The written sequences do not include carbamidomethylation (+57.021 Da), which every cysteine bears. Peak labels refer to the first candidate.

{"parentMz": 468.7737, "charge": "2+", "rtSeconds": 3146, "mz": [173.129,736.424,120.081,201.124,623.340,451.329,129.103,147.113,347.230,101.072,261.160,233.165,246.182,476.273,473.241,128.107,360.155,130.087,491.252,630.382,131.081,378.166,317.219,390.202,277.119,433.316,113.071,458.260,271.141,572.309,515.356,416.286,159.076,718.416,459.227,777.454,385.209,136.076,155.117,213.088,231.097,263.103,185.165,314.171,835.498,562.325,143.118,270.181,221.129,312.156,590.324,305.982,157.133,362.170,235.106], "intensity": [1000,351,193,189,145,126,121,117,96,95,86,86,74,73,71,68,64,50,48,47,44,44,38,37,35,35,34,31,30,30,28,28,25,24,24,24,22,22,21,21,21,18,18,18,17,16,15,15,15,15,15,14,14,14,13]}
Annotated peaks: {"imm F": 120.08, "y1-H2O+": 129.10, "y1-NH3+": 130.09, "y1+": 147.11, "a2+": 173.13, "b2+": 201.12, "ET-H2O internal": 213.09, "ET internal": 231.10, "LF-CO internal": 233.17, "y2+": 246.18, "LF internal": 261.16, "FE internal": 277.12, "y3+": 347.23, "FET-H2O internal": 360.16, "FET internal": 378.17, "LFE internal": 390.20, "y4-H2O+": 458.26, "y4+": 476.27, "LFET internal": 491.25, "a5+": 562.33, "b5-H2O+": 572.31, "b5+": 590.32, "y5+": 623.34, "y6-H2O+": 718.42, "y6+": 736.42, "y7+": 835.50}
First choice: TVLFETVK
Conf.: 0.99
Mods: none
Molecular formula: C44H73N9O13
Calculated mass: 935.5328 Da
Mass error: +0.1 ppm
Explained intensity: 76%
Bond coverage: 7 of 7
Organism: Clostridioides difficile
Observed mass: 935.533 Da
Order taken from the database: none
Probable co-eluting peptide: GTFDVVAVK (2+, m/z 468.26): b2+ 159.08, y3+ 317.22, y4+ 416.29, y5+ 515.36, y6+ 630.38, y7+ 777.45

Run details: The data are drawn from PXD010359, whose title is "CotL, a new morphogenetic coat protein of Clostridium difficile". Sample species: Clostridioides difficile 630. Proteolytic enzyme: trypsin. Mass spectrometer Q Exactive HF, fragmentation HCD.